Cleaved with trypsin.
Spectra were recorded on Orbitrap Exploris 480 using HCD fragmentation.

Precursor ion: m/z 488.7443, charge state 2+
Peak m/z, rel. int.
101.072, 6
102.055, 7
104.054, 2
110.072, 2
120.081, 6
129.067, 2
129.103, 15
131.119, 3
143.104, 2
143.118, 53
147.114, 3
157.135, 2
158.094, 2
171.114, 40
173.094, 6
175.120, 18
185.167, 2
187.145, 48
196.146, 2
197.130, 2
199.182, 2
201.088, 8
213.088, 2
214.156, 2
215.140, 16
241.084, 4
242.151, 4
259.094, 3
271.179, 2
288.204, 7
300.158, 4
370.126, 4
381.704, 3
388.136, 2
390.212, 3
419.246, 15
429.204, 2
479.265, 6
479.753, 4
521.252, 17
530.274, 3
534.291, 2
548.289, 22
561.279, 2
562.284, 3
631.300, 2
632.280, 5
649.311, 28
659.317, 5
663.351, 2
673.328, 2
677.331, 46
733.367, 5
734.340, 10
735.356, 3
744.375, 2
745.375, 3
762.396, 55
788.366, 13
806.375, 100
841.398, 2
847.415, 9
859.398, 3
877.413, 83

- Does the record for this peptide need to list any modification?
  None to report.

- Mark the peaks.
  {"imm(E)": 102.055, "imm(M)": 104.054, "a2": 143.118, "y1-NH3": 158.094, "b2": 171.114, "int(AE-CO)": 173.094, "y1": 175.120, "int(AE)": 201.088, "int(EE-H2O)": 241.084, "int(EE)": 259.094, "y2-NH3": 271.179, "y2": 288.204, "b3": 300.158, "int(EEE-H2O)": 370.126, "int(EEE)": 388.136, "y3": 419.246, "b4": 429.204, "y4-H2O": 530.274, "y4": 548.289, "y5-H2O": 659.317, "y5": 677.331, "y6-H2O": 788.366, "y6": 806.375, "y7-H2O": 859.398, "y7": 877.413}

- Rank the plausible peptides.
  VAEEEMLR [firm]

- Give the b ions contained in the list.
  b2, b3 and b4.

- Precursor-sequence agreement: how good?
  The calculated m/z comes out at 488.7420, for an error of +4.6 ppm.

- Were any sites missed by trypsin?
  None present.